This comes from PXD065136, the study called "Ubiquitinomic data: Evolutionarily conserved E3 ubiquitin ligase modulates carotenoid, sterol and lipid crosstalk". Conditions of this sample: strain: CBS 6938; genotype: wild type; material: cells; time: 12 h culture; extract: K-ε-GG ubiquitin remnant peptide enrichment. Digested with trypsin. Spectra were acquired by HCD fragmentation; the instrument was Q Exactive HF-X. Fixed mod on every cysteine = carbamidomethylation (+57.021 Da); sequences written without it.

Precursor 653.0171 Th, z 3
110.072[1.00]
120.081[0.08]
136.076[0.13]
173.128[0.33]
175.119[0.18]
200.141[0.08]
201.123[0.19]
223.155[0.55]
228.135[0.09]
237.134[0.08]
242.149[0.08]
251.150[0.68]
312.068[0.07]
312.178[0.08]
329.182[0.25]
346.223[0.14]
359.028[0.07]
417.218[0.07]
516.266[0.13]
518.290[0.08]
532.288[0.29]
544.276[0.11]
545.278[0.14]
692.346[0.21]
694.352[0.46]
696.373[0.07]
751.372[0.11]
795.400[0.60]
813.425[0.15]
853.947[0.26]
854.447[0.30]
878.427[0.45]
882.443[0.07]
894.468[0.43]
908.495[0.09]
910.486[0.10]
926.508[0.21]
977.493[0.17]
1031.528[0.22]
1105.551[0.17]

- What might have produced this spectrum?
  HLLGQYTLHVTPYSTAR
Estimated confidence: 99%
Lower-ranked matches: -

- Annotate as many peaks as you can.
  imm(H) at 110.072; imm(Y) at 136.076; y1 at 175.119; a2 at 223.155; internal HV at 237.134; b2 at 251.150; b3-H2O at 346.223; y9 2+ at 516.266; b9 2+ at 532.288; y6 at 694.352; y7 at 795.400; b7 at 813.425; y15 2+ at 853.947; y15 2+ 13C at 854.447; y8 at 894.468; b8-H2O at 908.495; y16 2+ at 910.486; b8 at 926.508; y9 at 1031.528
Looks chimeric with: TVQVWFQNQR, charge 2, m/z 653.34; its peaks: b2 at 201.123; b3 at 329.182; y3 at 417.218; y4 at 545.278; y5 at 692.346; y6 at 878.427; y7 at 977.493; y8 at 1105.551